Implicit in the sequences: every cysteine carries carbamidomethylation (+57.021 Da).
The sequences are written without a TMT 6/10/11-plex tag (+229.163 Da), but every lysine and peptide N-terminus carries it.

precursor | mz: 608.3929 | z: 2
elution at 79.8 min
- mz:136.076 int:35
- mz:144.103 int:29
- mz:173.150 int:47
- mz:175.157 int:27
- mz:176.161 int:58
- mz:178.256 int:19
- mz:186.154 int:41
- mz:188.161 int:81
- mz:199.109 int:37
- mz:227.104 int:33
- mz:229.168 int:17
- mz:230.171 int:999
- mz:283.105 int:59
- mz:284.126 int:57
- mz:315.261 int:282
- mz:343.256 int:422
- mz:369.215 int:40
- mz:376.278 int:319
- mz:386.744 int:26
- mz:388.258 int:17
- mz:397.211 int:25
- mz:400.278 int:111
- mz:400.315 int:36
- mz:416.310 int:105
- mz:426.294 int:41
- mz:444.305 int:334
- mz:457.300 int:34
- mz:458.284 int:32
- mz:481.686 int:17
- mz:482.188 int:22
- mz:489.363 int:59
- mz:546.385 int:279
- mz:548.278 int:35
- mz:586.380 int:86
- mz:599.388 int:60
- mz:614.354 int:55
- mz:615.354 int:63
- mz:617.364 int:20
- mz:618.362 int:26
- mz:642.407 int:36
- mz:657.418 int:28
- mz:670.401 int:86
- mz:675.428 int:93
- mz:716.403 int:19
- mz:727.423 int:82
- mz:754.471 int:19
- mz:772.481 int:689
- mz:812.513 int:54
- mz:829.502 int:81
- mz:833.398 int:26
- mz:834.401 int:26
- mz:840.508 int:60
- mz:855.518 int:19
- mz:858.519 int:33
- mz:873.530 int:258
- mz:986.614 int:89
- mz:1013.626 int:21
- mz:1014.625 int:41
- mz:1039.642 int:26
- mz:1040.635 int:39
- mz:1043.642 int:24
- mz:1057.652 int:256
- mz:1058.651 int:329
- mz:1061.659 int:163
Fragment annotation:
376.278 → y1
489.363 → y2
546.385 → y3
675.428 → y4
772.481 → y5
386.744 → y5²⁺
873.530 → y6
343.256 → b1
444.305 → b2
670.401 → b4
727.423 → b5
840.508 → b6
657.418 → y4-H2O
754.471 → y5-H2O
855.518 → y6-H2O
426.294 → b2-H2O
315.261 → a1
416.310 → a2
642.407 → a4
812.513 → a6
599.388 → precursor-H2O²⁺
199.109 → int(TP)
227.104 → int(PE)
284.126 → int(PEG)
397.211 → int(PEGL)
230.171 → tag ion
Matches: {"LTPEGLK": 0.99}
Modified residues: only the fixed ones; Mass error: +5.9 ppm; Cleavages seen: 6 of 6; Source protein: ABC transporter related (Dhaf_2470, B8FU84); Residues: 503-509; Taxon: Desulfitobacterium hafniense; Measured neutral mass: 1214.771 Da; Residues whose order the peaks leave open: none

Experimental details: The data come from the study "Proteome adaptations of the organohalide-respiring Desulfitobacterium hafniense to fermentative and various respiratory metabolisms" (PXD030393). This one is from Desulfitobacterium hafniense DCB-2. Sample details: strain: DCB-2; material: cells; extract: OFF-Gel peptide fraction; fraction: 07. Digest: trypsin. Measured on Orbitrap Fusion Lumos (HCD).